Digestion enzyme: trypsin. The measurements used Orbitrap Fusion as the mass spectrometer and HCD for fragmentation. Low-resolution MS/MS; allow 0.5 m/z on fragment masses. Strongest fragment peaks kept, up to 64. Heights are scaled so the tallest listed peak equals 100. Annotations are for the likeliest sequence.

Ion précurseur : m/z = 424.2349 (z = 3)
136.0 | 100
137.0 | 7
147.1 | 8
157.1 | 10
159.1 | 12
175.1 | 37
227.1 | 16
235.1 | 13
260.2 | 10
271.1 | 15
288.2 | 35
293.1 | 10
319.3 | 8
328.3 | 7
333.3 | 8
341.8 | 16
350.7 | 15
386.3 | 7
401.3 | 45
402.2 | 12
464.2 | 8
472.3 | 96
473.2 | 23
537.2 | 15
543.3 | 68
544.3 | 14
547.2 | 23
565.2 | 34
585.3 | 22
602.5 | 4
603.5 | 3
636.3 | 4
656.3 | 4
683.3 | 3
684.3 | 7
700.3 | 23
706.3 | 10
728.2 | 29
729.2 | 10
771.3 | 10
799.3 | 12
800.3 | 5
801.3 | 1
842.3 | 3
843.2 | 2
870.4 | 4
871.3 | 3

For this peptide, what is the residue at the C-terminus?
Arginine, R.

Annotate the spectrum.
136.0  imm Y
472.3  y4
543.3  y5
401.3  y3
175.1  y1
288.2  y2
565.2  b5
728.2  b6
473.2  y4 M+1
547.2  b5-H2O
227.1  b2-NH3
271.1  y2-NH3
544.3  y5 M+1
799.3  b7
402.2  y3 M+1
729.2  b6 M+1
157.1  y1-H2O
706.3  y6
464.2  b4
800.3  b7 M+1
870.4  b8
871.3  b8 M+1

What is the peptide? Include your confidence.
SRYGTYAALLR
P(correct): 99%

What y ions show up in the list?
y1, y2, y3, y4, y5 and y6.

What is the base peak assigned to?
m/z 136.0: imm Y, the immonium ion of tyrosine.

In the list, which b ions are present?
b4, b5, b6, b7 and b8.